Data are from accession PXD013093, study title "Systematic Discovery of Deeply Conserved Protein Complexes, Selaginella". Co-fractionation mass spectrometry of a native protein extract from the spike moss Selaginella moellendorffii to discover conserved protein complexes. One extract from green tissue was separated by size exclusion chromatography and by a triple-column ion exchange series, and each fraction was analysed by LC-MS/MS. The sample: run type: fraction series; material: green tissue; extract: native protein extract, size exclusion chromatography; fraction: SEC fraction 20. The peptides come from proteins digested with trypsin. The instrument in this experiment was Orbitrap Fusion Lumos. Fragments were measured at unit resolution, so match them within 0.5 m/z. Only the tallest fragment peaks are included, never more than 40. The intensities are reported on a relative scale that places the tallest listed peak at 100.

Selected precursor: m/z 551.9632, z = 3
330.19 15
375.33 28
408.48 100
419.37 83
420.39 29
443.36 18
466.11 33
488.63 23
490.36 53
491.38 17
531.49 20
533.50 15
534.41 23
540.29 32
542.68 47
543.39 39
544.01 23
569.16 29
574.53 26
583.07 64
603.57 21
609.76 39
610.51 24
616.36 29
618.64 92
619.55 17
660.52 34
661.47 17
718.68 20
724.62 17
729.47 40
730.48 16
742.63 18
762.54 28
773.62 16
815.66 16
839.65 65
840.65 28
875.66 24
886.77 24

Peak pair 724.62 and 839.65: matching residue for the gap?
Gap of 115.03 observed, consistent with residue mass 115.03 for aspartate (D).

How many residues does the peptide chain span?
Residue count: 14.

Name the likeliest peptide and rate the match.
FHVILNDPDLAPFR
Confidence in the match: high, 99%

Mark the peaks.
408.48 y7 2+
419.37 y3
466.11 y8 2+
490.36 y4
491.38 y4 13C
583.07 b10 2+
603.57 y5
610.51 b5
618.64 b11 2+
718.68 y6
724.62 b6
815.66 y7
839.65 b7
840.65 b7 13C

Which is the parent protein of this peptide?
Uncharacterized protein (SELMODRAFT_162731, D8TBN8), residues 117 to 130 (other genes whose proteins hold it: 1).

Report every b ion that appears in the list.
b5, b6, b7, b10 and b11.

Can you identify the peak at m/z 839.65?
The signal at m/z 839.65 corresponds to b7, namely the first 7 residues (FHVILND), charge 1+.

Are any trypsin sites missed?
No missed sites.